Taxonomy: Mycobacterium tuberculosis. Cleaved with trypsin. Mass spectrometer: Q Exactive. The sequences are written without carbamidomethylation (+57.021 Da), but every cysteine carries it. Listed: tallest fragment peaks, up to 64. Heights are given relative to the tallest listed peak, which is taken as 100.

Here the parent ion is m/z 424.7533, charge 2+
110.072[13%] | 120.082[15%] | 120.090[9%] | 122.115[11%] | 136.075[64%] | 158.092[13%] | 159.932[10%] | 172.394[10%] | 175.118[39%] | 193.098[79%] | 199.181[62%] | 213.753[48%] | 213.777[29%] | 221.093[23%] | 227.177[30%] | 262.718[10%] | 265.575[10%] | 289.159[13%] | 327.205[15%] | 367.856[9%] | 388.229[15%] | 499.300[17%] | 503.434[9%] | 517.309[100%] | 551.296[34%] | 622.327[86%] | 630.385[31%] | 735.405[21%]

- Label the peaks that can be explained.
  Imm-Y (136.075), y1-NH3 (158.092), y1 (175.118), a2 (199.181), b2 (227.177), y3 (289.159), y4 (388.229), y5 (551.296), y6 (622.327), y7 (735.405)

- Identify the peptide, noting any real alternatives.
  1) LLAYVGGR: 99%

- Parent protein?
  Mce family lipoprotein LprK (lprK, A0A2I7W2S2), residues 219 to 226.

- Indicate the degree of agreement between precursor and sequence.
  Against the calculated m/z of 424.7531, the error is +0.5 ppm.

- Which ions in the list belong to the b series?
  b2.